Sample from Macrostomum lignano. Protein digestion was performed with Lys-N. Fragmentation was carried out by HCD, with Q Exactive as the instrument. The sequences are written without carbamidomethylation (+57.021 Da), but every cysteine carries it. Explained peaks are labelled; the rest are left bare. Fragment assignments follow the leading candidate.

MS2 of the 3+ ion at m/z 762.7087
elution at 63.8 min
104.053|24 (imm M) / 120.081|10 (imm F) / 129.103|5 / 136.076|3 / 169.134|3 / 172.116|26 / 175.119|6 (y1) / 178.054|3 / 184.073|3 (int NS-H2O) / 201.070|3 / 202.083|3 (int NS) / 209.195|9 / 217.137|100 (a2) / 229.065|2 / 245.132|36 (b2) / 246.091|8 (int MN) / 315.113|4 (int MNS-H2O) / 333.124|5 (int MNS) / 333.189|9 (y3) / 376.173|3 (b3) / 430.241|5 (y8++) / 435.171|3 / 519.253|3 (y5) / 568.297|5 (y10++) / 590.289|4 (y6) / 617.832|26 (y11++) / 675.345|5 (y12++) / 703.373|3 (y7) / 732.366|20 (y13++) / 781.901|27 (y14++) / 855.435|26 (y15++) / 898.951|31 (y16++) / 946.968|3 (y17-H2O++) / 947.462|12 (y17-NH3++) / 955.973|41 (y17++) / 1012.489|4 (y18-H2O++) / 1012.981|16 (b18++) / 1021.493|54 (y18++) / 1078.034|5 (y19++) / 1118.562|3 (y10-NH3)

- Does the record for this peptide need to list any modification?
  No modification to report.

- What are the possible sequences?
  1) MIMNSFVNDVFERIAGEASR	0.99

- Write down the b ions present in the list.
  b2, b3 and b18.

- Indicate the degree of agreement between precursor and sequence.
  +4.8 ppm, based on a calculated m/z of 762.7050.

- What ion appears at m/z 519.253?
  m/z 519.253, ion y5, the last 5 residues (GEASR), charge 1+.

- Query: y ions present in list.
  y1, y3, y5, y6, y7, y8, y10, y11, y12, y13, y14, y15, y16, y17, y18 and y19.